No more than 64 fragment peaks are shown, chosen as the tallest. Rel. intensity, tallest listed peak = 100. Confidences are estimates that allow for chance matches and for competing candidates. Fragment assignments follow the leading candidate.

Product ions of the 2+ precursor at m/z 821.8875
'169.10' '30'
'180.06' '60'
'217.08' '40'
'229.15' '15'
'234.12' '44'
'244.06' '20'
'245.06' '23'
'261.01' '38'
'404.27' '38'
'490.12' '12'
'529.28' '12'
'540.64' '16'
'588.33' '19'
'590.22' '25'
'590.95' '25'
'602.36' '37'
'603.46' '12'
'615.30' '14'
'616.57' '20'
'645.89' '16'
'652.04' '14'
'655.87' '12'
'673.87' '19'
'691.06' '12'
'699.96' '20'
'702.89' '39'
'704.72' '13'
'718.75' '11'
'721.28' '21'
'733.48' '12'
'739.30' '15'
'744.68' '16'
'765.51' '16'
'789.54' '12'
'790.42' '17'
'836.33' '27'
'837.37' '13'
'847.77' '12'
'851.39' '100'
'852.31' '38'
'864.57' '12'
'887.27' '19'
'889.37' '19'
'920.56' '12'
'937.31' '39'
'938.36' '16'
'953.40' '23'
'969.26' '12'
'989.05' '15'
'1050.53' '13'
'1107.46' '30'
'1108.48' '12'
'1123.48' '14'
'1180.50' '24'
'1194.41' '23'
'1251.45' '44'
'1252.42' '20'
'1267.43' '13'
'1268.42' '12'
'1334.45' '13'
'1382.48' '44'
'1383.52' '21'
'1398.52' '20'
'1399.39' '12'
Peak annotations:
234.12: y2
261.01: b2
404.27: y4
590.22: y5
721.28: y6
765.51: y14²⁺
836.33: y7
837.37: y7+i
937.31: y8
938.36: y8+i
1050.53: y9
1107.46: y10
1108.48: y10+i
1194.41: y11
1251.45: y12
1252.42: y12+i
1382.48: y13
1383.52: y13+i
Interpretation: LM[+15.9949]MGSGLTDMWGISK
Confidence: 0.90
Lower-ranked matches: LMM[+15.9949]GSGLTDMWGISK 0.10
Same sequence; the site is what is uncertain.
Modifications: oxidation on M2 | Elemental formula: C70H115N17O22S3 | Calculated monoisotopic mass: 1641.7565 Da | Precursor mass error: +2.4 ppm | Explained intensity: 34% | Bond coverage: 12 of 14 | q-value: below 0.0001 | From protein: Glutaconate CoA-transferase subunit A (gctA, D6GTN1) | Species: Filifactor alocis | Residues whose order the peaks leave open: G12-I13, S14-K15

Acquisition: In terms of species, the sample is from Filifactor alocis. Sample conditions: material: cells; medium: fastidious anaerobe agar; time: 3 days; extract: tryptic digest (PreOmics iST). enzyme=trypsin. Spectra from Orbitrap Fusion, fragmentation method HCD. Fragment tolerance: 0.5 m/z.